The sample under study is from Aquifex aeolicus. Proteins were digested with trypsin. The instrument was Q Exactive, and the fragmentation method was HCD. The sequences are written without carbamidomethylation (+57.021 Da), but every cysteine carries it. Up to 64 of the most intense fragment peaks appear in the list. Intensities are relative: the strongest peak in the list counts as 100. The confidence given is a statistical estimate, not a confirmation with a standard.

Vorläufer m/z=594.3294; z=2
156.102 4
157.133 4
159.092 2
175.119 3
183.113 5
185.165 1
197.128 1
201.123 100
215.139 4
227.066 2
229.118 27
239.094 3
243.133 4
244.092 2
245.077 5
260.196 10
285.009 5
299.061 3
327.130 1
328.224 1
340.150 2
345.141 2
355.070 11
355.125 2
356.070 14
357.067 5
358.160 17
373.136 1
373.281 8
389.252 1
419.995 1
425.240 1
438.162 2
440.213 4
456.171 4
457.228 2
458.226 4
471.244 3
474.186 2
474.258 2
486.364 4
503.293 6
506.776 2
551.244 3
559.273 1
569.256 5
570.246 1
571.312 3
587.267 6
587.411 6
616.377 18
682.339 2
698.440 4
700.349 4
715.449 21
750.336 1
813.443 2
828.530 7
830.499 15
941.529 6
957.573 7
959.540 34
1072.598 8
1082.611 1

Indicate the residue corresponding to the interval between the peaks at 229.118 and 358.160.
The gap is 129.042, which matches glutamate (E), residue mass 129.043.

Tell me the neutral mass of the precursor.
1186.644 Da; that is (m/z − 1.00728) times 2.

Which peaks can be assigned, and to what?
197.128 -> int(TL-H2O) | 201.123 -> a2+ | 215.139 -> int(TL) | 227.066 -> int(ED-H2O) | 229.118 -> b2+ | 243.133 -> int(IE) | 244.092 -> int(DQ) | 245.077 -> int(ED) | 260.196 -> y2+ | 327.130 -> int(DQT-H2O) | 328.224 -> int(TLI) | 340.150 -> b3-H2O+ | 345.141 -> int(DQT) | 355.125 -> int(EDQ-H2O) | 358.160 -> b3+ | 373.136 -> int(EDQ) | 373.281 -> y3+ | 458.226 -> int(DQTL) | 474.186 -> int(EDQT) | 486.364 -> y4+ | 587.411 -> y5+ | 698.440 -> y6-NH3+ | 830.499 -> y7+ | 941.529 -> y8-H2O+ | 959.540 -> y8+

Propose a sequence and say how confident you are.
- DIEDQTLILK 0.99

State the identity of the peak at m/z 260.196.
The identity of the m/z 260.196 peak is y2+: the last 2 residues (LK), charge 1+.

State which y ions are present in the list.
y2, y3, y4, y5, y7 and y8.

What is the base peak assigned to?
m/z 201.123 is assigned as a2+, that is, the first 2 residues (DI), charge 1+, minus CO.

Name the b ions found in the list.
b2 and b3.